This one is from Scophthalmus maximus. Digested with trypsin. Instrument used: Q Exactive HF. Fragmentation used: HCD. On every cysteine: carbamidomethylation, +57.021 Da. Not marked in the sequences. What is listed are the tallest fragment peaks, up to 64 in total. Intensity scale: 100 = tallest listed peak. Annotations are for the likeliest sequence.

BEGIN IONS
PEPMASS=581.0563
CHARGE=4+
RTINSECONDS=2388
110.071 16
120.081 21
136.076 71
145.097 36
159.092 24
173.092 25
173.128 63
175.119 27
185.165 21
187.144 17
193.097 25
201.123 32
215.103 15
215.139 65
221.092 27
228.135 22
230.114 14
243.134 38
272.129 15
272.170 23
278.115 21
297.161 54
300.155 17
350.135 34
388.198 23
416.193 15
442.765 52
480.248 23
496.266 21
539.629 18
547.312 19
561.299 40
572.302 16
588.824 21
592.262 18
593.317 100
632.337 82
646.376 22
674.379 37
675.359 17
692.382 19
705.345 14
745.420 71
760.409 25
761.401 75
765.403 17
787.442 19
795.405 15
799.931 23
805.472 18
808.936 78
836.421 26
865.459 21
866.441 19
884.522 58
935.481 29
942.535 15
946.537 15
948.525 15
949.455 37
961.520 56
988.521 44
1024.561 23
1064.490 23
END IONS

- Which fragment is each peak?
  175.119 -> y1+ | 496.266 -> y4+ | 593.317 -> y5+ | 297.161 -> y5++ | 692.382 -> y6+ | 805.472 -> y7+ | 942.535 -> y8+ | 588.824 -> y10++ | 760.409 -> y13++ | 808.936 -> y14++ | 539.629 -> y14+++ | 243.134 -> b2+ | 300.155 -> b3+ | 592.262 -> b5+ | 705.345 -> b6+ | 674.379 -> y6-H2O+ | 675.359 -> y6-NH3+ | 799.931 -> y14-H2O++ | 215.139 -> a2+ | 350.135 -> int(EGY) | 110.071 -> immonium H | 136.076 -> immonium Y

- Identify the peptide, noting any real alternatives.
  LEGYELPTELPHHLVPPSHR, probability 99%

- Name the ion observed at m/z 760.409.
  At m/z 760.409 the ion is y13++, which denotes the last 13 residues (TELPHHLVPPSHR), charge 2+.

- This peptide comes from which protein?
  Uncharacterized protein (F2P81_025895, A0A6A4RS50), residues 151 to 170 (other genes whose proteins hold it: 1).

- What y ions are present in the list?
  y1, y4, y5, y6, y7, y8, y10, y13 and y14.